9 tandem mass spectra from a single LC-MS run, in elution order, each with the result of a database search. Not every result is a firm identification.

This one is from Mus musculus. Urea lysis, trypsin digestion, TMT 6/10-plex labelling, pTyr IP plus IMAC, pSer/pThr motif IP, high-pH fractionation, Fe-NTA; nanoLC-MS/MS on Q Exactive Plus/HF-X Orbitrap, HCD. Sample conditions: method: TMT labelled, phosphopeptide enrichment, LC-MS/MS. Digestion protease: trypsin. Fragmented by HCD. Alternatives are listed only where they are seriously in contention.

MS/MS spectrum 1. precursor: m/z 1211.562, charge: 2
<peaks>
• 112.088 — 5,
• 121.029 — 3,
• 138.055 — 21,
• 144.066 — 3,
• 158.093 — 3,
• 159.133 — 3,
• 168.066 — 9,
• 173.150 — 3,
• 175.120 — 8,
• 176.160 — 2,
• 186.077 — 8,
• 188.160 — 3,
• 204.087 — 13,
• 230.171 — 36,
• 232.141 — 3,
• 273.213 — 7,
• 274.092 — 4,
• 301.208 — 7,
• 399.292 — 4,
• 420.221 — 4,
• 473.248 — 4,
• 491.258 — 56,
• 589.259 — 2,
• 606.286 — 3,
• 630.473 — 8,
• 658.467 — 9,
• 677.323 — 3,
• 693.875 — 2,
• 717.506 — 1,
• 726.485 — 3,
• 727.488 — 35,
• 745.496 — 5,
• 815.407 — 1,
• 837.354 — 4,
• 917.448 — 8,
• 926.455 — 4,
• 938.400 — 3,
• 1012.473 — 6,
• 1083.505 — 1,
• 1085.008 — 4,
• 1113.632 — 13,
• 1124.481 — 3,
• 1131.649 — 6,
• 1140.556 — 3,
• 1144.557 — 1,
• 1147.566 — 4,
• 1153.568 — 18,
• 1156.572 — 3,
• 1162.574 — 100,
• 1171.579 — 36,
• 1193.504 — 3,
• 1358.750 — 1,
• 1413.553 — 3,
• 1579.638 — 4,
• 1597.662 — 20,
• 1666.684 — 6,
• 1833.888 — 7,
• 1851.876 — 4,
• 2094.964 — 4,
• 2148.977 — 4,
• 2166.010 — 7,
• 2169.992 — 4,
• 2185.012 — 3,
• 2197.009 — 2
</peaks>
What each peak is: y1 175.120, y2 232.141, y4 420.221, y5 491.258, y6 606.286, y7 677.323, y8 837.354, y9 938.400, y10 1124.481, b1 301.208, b2 658.467, b3 745.496, b7 1131.649, y1-NH3 158.093, y5-H2O 473.248, y6-NH3 589.259, y11-H3PO4 1193.504, y15-H3PO4 1579.638, y16-H3PO4 1666.684, y17-H3PO4++ 1012.473, b3-H2O 727.488, b7-H2O 1113.632, b9-H3PO4++ 693.875, b13-H3PO4 1833.888, b13-H3PO4++ 917.448, a1 273.213, a2 630.473, a3 717.506, p-H3PO4++ 1162.574, R-NH3 immonium 112.088, cleaved tag 230.171
ID: (+229.16)-AK(+229.16)SPSSDS(+79.97)WTC(+57.02)ADASTGR - 60%; or (+229.16)-AK(+229.16)S(+79.97)PSSDSWTC(+57.02)ADASTGR - 35%
Protein: ADP-ribosylation factor GTPase-activating protein 1 (Arfgap1, Q9EPJ9) | Residues: 340-357 | Species: Mus musculus

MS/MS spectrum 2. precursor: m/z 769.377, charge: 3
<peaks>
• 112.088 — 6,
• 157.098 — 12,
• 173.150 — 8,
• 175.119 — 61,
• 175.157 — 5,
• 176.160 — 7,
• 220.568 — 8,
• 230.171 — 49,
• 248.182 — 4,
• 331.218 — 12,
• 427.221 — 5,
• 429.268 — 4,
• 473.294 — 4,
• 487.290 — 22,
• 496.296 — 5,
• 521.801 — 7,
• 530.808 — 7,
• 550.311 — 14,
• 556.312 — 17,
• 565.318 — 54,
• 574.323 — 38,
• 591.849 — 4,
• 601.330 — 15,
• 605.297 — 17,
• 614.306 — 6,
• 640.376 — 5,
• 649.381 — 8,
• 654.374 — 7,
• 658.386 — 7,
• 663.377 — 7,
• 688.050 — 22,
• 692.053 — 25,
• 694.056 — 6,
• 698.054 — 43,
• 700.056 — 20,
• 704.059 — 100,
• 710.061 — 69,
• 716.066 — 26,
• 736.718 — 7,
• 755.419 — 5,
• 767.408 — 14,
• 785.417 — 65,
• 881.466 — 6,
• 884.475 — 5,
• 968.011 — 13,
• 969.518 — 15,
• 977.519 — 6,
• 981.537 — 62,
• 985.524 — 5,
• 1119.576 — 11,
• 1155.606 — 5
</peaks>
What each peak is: y1 175.119, y5 601.330, y7 785.417, y9 981.537, b1 331.218, y7-H2O 767.408, b5-H3PO4++ 487.290, b6-H3PO4++ 530.808, b7-H3PO4++ 614.306, p-H3PO4+++ 736.718, PTLD internal 427.221, R-NH3 immonium 112.088, cleaved tag 230.171
ID: (+229.16)-TS(+79.97)SK(+229.16)ESS(+79.97)PVPSPTLDR - 45%; or (+229.16)-TSS(+79.97)K(+229.16)ESS(+79.97)PVPSPTLDR - 35%; or (+229.16)-TSSK(+229.16)ES(+79.97)S(+79.97)PVPSPTLDR - 10%
Protein: Spectrin beta chain, non-erythrocytic 1 (Sptbn1, Q62261) | Residues: 2158-2173 | Species: Mus musculus

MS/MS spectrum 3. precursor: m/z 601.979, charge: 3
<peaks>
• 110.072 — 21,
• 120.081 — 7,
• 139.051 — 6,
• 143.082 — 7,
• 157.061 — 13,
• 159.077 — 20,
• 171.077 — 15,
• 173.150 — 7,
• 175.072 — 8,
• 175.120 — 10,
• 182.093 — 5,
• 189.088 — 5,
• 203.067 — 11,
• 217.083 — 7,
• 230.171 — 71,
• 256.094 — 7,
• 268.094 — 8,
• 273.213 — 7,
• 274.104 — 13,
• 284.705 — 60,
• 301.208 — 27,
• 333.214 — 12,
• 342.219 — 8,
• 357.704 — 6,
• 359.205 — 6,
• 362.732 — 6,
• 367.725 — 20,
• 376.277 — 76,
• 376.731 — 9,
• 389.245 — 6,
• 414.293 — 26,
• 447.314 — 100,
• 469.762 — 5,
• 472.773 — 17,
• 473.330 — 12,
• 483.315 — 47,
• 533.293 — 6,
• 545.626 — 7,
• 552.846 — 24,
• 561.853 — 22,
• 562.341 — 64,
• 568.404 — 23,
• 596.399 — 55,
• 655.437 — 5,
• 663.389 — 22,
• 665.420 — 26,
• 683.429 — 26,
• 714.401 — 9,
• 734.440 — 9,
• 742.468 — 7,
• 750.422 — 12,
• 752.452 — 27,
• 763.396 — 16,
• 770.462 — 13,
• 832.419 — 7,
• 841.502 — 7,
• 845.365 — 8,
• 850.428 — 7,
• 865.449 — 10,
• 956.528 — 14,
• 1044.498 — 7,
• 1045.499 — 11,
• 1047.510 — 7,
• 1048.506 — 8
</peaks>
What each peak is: y1 376.277, y2 447.314, y3 562.341, y4 663.389, y5 750.422, y6 865.449, b1 301.208, b2 414.293, b3-H3PO4 483.315, b4-H3PO4 596.399, b5-H3PO4 683.429, b5-H2O 763.396, b6-H3PO4 770.462, b6-H2O 850.428, b7-H3PO4 841.502, b8-H3PO4 956.528, a1 273.213, SS-H2O internal 157.061, SA internal 159.077, ST-H2O internal 171.077, SS internal 175.072, ST internal 189.088, DS internal 203.067, TD internal 217.083, SAD-H2O internal 256.094, SAD internal 274.104, cleaved tag 230.171
ID: (+229.16)-ALS(+79.97)LSSADSTDAK(+229.16) - 99%
Matched intensity: 61% | Protein: Protein PRRC2B (Prrc2b, Q7TPM1) | Residues: 413-425 | Species: Mus musculus

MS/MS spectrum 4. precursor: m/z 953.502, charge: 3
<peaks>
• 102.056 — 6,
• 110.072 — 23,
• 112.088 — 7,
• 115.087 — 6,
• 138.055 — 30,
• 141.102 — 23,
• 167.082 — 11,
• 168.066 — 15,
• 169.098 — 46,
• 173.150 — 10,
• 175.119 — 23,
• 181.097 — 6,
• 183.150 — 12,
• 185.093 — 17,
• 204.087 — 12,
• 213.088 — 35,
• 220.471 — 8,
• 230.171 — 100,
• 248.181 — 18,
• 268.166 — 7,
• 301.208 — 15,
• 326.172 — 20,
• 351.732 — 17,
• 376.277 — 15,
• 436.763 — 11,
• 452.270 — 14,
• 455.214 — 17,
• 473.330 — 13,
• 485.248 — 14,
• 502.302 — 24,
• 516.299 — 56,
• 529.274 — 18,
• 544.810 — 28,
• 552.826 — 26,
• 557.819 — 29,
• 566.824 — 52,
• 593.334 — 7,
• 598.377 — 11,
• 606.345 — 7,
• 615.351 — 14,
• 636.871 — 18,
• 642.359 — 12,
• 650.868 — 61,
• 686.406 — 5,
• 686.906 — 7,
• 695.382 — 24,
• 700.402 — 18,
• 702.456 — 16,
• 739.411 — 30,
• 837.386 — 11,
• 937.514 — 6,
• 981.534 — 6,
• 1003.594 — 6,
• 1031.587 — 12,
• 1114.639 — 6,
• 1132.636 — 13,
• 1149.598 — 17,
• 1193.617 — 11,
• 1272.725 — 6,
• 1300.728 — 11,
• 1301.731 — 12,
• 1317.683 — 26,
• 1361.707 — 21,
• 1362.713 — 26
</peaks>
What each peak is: y1 175.119, y7 837.386, b2 702.456, b2++ 351.732, b4++ 452.270, b5 1031.587, b5++ 516.299, b6 1132.636, b6++ 566.824, b7++ 615.351, b8 1300.728, b8++ 650.868, b9++ 700.402, y5-H3PO4 529.274, y6-H3PO4 642.359, y7-H3PO4 739.411, y9-H3PO4 981.534, y11-H3PO4 1193.617, y13-H3PO4 1361.707, b6-H2O++ 557.819, b7-H2O++ 606.345, a5 1003.594, a8 1272.725, PAV internal 268.166, PDL internal 326.172, PDLE internal 455.214, E immonium 102.056, R-NH3 immonium 112.088, cleaved tag 230.171, b8 13C 1301.731, y13-H3PO4 13C 1362.713
ID: (+229.16)-K(+229.16)DNSQTPAVPAPDLEPIPS(+79.97)TSR - 40%; or (+229.16)-K(+229.16)DNSQTPAVPAPDLEPIPSTS(+79.97)R - 35%; or (+229.16)-K(+229.16)DNSQTPAVPAPDLEPIPST(+79.97)SR - 20%
Protein: Multiple PDZ domain protein (Mpdz, Q8VBX6) | Residues: 1570-1591 | Species: Mus musculus

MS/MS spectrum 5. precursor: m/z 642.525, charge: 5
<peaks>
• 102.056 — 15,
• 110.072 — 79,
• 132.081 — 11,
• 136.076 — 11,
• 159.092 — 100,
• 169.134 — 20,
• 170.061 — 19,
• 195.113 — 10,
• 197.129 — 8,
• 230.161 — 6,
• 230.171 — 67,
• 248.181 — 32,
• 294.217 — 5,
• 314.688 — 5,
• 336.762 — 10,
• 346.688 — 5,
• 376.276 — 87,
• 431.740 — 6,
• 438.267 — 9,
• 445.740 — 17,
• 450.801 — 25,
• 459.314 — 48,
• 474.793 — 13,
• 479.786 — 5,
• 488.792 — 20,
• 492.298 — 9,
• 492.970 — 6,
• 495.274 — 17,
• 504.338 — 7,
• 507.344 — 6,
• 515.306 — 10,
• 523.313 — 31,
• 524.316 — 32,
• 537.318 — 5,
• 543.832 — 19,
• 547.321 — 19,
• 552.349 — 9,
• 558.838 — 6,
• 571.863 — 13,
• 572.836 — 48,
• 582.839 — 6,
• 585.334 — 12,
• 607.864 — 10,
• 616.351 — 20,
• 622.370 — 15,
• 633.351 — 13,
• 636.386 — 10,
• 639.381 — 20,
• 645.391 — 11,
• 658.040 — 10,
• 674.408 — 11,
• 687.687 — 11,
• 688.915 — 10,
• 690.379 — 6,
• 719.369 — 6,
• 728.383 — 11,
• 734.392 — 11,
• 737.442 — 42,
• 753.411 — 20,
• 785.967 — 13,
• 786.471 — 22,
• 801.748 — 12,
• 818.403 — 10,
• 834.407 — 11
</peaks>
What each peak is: y1 376.276, y2 523.313, b1++ 294.217, b4++ 450.801, b5++ 507.344, b6++ 571.863, b7++ 636.386, y2-CH4SO 459.314, y3-CH4SO 645.391, y3-NH3++ 346.688, E immonium 102.056, W immonium 159.092, cleaved tag 230.171
ID: (+229.16)-K(+229.16)IAELEEERS(+79.97)QGSTSNSDWM(+15.99)K(+229.16) - 20%; or (+229.16)-K(+229.16)IAELEEERSQGS(+79.97)TSNSDWM(+15.99)K(+229.16) - 20%; or (+229.16)-K(+229.16)IAELEEERSQGSTSNS(+79.97)DWM(+15.99)K(+229.16) - 20%; or (+229.16)-K(+229.16)IAELEEERSQGST(+79.97)SNSDWM(+15.99)K(+229.16) - 15%

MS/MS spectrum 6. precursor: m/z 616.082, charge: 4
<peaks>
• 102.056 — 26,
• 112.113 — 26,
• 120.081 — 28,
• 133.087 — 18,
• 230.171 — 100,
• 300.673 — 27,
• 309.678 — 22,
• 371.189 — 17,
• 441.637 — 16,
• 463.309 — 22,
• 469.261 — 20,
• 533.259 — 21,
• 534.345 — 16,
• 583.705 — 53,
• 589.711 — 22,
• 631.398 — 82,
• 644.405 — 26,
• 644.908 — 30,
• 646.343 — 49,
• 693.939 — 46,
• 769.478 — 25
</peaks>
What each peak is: y2 463.309, y3 534.345, y4 631.398, y8++ 644.405, y9++ 693.939, b3-H3PO4 533.259, b4-H3PO4 646.343, E immonium 102.056, cleaved tag 230.171, y8++ 13C 644.908
ID: (+229.16)-M(+15.99)SS(+79.97)IPSM(+15.99)VGEK(+229.16)LPASK(+229.16) - 50%; or (+229.16)-M(+15.99)S(+79.97)SIPSM(+15.99)VGEK(+229.16)LPASK(+229.16) - 35%
Protein: Protein phosphatase 1 regulatory subunit 29 (Elfn2, Q68FM6) | Residues: 470-485 | Species: Mus musculus

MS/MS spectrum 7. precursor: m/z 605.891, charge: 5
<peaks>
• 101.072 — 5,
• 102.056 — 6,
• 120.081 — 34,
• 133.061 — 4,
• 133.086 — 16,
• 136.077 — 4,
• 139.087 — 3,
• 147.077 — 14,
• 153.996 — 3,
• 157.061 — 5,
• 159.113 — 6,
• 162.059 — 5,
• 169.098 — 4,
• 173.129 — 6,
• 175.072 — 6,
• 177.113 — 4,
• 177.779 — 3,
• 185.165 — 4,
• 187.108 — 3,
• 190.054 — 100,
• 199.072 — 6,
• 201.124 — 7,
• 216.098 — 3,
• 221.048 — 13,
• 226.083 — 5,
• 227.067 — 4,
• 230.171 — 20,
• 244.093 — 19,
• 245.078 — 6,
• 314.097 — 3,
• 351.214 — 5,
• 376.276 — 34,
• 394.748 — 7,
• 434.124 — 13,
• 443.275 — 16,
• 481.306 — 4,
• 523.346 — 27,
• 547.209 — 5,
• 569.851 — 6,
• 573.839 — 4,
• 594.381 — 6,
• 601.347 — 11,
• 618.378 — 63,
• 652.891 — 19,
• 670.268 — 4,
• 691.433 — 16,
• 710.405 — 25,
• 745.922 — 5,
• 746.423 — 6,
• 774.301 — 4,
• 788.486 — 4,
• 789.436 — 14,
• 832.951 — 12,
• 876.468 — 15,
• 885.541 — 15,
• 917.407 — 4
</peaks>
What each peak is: y1 376.276, y2 523.346, y3 594.381, y4 691.433, y5 788.486, y5++ 394.748, y6 885.541, y6++ 443.275, y8++ 569.851, y9++ 618.378, b1 190.054, b3 434.124, b4 547.209, y10-H3PO4++ 652.891, y11-H3PO4++ 710.405, y12-H3PO4++ 745.922, y13-H3PO4++ 789.436, y14-H3PO4++ 832.951, y15-H3PO4++ 876.468, a1 162.059, SS-CO internal 147.077, SS-H2O internal 157.061, VS-CO internal 159.113, PA internal 169.098, SL-CO internal 173.129, SS internal 175.072, VS internal 187.108, SL internal 201.124, QS internal 216.098, ED-H2O internal 227.067, DQ internal 244.093, ED internal 245.078, PPR internal 351.214, Q immonium 101.072, E immonium 102.056, F immonium 120.081, cleaved tag 230.171, y12-H3PO4++ 13C 746.423
ID: (+42.01)-M(+15.99)EDIDQSSLVSSSADS(+79.97)PPRPPPAFK(+229.16) - 99%
Matched intensity: 85% | Protein: Reticulon-4 (Rtn4, Q99P72) | Residues: 1-25 | Species: Mus musculus

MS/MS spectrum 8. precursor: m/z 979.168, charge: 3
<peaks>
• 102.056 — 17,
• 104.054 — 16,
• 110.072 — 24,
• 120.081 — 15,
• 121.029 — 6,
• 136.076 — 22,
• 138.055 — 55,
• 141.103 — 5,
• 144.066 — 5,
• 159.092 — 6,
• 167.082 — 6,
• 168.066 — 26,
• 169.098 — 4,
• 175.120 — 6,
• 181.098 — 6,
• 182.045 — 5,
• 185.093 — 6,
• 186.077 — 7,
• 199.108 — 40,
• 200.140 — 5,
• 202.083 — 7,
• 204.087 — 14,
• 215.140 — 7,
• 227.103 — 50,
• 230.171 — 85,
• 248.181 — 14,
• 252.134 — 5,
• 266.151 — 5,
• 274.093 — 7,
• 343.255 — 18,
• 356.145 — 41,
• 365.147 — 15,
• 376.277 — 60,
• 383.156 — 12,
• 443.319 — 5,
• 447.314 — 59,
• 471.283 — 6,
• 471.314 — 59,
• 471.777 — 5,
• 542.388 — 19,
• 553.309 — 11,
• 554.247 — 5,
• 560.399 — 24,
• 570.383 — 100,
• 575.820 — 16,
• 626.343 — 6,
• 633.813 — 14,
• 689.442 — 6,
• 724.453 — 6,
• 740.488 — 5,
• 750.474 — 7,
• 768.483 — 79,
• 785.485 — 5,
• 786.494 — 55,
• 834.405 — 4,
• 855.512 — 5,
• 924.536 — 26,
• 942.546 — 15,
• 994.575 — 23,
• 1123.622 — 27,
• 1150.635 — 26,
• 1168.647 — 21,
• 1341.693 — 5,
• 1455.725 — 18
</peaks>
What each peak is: y1 376.277, y2 447.314, y3 560.399, y4 689.442, y5 786.494, y9++ 633.813, b1 343.255, b2 471.314, b3 570.383, b5 768.483, b7 994.575, b8 1123.622, b10 1341.693, b11 1455.725, y6-H3PO4 855.512, y7-H3PO4 942.546, y7-H3PO4++ 471.777, y9-H3PO4 1168.647, b5-H2O 750.474, a2 443.319, a3 542.388, a5 740.488, PT-H2O internal 181.098, PT internal 199.108, SN internal 202.083, LT internal 215.140, PE internal 227.103, PEE internal 356.145, PTPEE internal 554.247, E immonium 102.056, M immonium 104.054, cleaved tag 230.171
ID: (+229.16)-LQVPTPEEMSNLTPESS(+79.97)PELAK(+229.16) - 95%
Matched intensity: 70% | Protein: Serine/threonine-protein kinase BRSK2 (Brsk2, Q69Z98) | Residues: 498-519 | Species: Mus musculus

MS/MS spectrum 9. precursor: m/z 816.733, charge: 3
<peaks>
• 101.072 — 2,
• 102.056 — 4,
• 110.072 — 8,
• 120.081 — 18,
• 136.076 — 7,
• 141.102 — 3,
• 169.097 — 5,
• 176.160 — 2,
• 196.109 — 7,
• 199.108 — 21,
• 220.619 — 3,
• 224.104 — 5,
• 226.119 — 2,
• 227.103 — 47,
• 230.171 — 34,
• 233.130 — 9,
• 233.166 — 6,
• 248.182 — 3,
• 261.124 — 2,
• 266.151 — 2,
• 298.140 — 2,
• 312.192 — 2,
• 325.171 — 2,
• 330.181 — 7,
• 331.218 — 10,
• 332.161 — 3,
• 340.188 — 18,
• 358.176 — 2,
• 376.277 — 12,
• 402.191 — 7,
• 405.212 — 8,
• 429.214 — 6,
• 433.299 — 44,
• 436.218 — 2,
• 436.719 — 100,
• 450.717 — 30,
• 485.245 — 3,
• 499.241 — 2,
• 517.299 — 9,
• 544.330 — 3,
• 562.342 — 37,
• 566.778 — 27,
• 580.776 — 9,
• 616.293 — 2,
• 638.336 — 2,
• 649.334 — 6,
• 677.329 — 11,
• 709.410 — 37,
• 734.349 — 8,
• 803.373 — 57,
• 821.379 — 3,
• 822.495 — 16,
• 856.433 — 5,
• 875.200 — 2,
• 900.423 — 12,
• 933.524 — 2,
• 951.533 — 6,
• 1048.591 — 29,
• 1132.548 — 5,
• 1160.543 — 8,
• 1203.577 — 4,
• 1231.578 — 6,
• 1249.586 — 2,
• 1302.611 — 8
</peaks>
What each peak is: y1 376.277, y2 433.299, y3 562.342, y4 709.410, y5 822.495, y6 951.533, y7 1048.591, b1 331.218, b2 517.299, b3 677.329, b4 734.349, y3-H2O 544.330, y6-H2O 933.524, b5-H3PO4 803.373, b6-H3PO4 900.423, b8-H3PO4 1160.543, b9-H3PO4 1231.578, b10-H3PO4 1302.611, a3 649.334, AP-CO internal 141.102, AP internal 169.097, PE-CO internal 199.108, PE internal 227.103, PY-CO internal 233.130, PY internal 261.124, APE internal 298.140, PYA internal 332.161, PEL internal 340.188, PPY internal 358.176, PPYA internal 429.214, E immonium 102.056, F immonium 120.081, Y immonium 136.076, cleaved tag 230.171
ID: (+229.16)-TWC(+57.02)GS(+79.97)PPYAAPELFEGK(+229.16) - 99%
Matched intensity: 65% | Protein: Serine/threonine-protein kinase SIK3 (Sik3, Q6P4S6) | Residues: 221-237 | Species: Mus musculus